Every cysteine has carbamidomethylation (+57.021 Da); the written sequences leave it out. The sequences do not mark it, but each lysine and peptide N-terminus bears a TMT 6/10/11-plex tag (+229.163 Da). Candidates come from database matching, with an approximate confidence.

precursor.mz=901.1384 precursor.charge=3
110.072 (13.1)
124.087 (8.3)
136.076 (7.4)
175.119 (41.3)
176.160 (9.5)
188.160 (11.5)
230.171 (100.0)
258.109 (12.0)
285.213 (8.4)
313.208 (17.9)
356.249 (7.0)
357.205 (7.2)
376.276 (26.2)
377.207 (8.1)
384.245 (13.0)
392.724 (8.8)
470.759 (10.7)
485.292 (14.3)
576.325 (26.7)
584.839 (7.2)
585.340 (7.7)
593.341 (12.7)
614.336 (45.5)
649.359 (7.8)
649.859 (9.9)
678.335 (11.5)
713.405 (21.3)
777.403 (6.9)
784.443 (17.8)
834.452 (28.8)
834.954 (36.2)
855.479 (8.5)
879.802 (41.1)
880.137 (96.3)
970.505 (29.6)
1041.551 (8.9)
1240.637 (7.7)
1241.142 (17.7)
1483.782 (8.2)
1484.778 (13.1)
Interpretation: M[Oxidation]ATEVAADALGEEW[Dioxidation]KGYVVR
P(correct): 40%
Measured neutral mass: 2700.393 Da
Assignments: 175.119 y(1) +R, 593.341 y(5), 584.839 y(7)++ +W[Dioxidation]K, 649.359 y(8)++ +E, 1483.782 y(10) +GE, 834.452 y(12)++ +AL, 377.207 b(1) +M[Oxidation], 678.335 b(4) +ATE, 777.403 b(5) +V, 384.245 b(2)-CH4SO, 485.292 b(3)-CH4SO, 614.336 b(4)-CH4SO, 713.405 b(5)-CH4SO, 784.443 b(6)-CH4SO, 855.479 b(7)-CH4SO, 970.505 b(8)-CH4SO, 879.802 precursor-CH4SO+++, 258.109 internal AAD, 136.076 immonium Y, 230.171 tag ion, 585.340 y(7)++ isotope, 649.859 y(8)++ isotope, 834.954 y(12)++ isotope, 880.137 precursor-CH4SO+++ isotope, 1484.778 y(10) isotope

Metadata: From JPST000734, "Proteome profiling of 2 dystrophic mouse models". The sample analysed here came from Mus musculus. Protein cleavage by trypsin. Instrument: Q Exactive, HCD.